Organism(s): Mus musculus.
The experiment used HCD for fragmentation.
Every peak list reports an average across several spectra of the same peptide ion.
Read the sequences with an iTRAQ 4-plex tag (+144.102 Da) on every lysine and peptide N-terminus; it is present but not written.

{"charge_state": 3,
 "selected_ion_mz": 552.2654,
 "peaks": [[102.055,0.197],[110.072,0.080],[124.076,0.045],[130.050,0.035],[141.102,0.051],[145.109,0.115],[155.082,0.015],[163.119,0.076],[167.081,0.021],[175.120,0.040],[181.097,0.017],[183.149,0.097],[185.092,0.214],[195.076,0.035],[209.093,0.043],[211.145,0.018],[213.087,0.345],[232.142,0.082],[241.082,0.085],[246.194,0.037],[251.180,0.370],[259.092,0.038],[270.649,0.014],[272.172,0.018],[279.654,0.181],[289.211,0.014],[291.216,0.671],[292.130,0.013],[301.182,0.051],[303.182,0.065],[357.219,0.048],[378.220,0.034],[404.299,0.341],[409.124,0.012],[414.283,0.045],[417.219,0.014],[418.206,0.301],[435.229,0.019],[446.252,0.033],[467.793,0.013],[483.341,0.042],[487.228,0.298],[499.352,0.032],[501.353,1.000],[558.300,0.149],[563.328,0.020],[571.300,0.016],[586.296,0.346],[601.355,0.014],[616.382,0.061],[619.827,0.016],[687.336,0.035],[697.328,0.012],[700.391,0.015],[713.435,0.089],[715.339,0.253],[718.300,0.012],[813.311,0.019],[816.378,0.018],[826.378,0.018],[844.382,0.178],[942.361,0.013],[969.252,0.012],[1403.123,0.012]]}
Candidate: SADS[+79.9663]VEEPDPLK - near certain, 99%
Formula: C62[13C]6H112N15[15N]2O28P
Theoretical neutral mass: 1653.7742 Da
Order not shown by the fragments: S4-E6
Matched peaks: y1 +K (291.216), y2 +L (404.299), y3 +P (501.353), y3++ (251.180), y4 +D (616.382), y5 +P (713.435), y5++ (357.219), b1 +S (232.142), b2 +A (303.182), b3 +D (418.206), b6 +S[+79.9663]VE (813.311), b7 +E (942.361), y3-H2O (483.341), b4-H3PO4 (487.228), b5-H3PO4 (586.296), b6-H3PO4 (715.339), b7-H3PO4 (844.382), int(PL-CO) (183.149), int(PD-CO) (185.092), int(PL) (211.145), int(PD) (213.087), int(EE-H2O) (241.082), int(EE) (259.092), imm. E (102.055), cleaved tag (145.109)